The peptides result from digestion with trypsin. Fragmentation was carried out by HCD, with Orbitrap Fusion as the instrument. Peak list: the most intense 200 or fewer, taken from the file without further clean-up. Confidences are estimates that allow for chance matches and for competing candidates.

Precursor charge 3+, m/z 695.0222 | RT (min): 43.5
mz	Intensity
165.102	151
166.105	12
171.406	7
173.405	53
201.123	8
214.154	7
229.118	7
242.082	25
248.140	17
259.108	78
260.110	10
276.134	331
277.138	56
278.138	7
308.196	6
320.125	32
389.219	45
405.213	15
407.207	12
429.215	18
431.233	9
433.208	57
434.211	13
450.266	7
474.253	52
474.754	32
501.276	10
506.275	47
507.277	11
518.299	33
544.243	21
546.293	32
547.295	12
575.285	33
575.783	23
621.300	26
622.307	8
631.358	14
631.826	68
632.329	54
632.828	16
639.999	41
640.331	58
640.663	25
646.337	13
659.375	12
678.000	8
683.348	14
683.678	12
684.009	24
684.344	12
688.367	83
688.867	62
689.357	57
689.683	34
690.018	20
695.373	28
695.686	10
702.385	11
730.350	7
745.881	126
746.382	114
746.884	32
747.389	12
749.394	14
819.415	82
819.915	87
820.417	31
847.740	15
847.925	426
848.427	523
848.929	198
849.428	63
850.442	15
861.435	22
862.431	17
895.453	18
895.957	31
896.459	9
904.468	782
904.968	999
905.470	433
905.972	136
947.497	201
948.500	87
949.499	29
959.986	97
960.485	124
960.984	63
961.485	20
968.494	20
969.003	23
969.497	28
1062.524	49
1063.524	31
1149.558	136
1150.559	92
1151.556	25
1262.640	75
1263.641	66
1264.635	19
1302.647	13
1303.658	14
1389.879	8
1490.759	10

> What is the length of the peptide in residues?
Length: 18 residues.

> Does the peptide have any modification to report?
Nope.

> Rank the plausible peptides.
FQLGFDILSDPTKDVMTR
Estimated probability: 0.99

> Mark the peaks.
[(848.427, "y15^2 isotope"), (847.925, "y15^2"), (276.134, "b2"), (947.497, "y8"), (848.929, "y15^2 2nd isotope"), (1149.558, "y10"), (745.881, "y13^2"), (960.485, "y17-17^2 isotope"), (746.382, "y13^2 isotope"), (959.986, "y17-17^2"), (1150.559, "y10 isotope"), (819.915, "y14^2 isotope"), (948.500, "y8 isotope"), (688.367, "y12^2"), (819.415, "y14^2"), (259.108, "b2-17"), (1262.640, "y11"), (631.826, "y11^2"), (1263.641, "y11 isotope"), (960.984, "y17-17^2 2nd isotope"), (849.428, "y15^2 3rd isotope"), (688.867, "y12^2 isotope"), (433.208, "internal LGFD"), (277.138, "b2 isotope"), (632.329, "y11^2 isotope"), (474.253, "y8^2"), (1062.524, "y9"), (506.275, "y4"), (389.219, "b3"), (575.285, "y10^2"), (320.125, "internal GFD"), (474.754, "y8^2 isotope"), (746.884, "y13^2 2nd isotope"), (820.417, "y14^2 2nd isotope"), (1063.524, "y9 isotope"), (895.957, "y16-17^2"), (949.499, "y8 2nd isotope"), (969.497, "y17^2 2nd isotope"), (621.300, "y5"), (1151.556, "y10 2nd isotope"), (969.003, "y17^2 isotope"), (575.783, "y10^2 isotope"), (961.485, "y17-17^2 3rd isotope"), (968.494, "y17^2"), (1264.635, "y11 2nd isotope"), (895.453, "b16-18^2"), (429.215, "b4-17"), (248.140, "a2"), (632.828, "y11^2 2nd isotope"), (749.394, "y6"), (434.211, "internal LGFD isotope"), (407.207, "y3"), (747.389, "y13^2 3rd isotope"), (507.277, "y4 isotope"), (260.110, "b2-17 isotope"), (1490.759, "y13"), (896.459, "y16-17^2 isotope"), (622.307, "y5 isotope"), (201.123, "internal LS"), (229.118, "internal DI"), (278.138, "b2 2nd isotope")]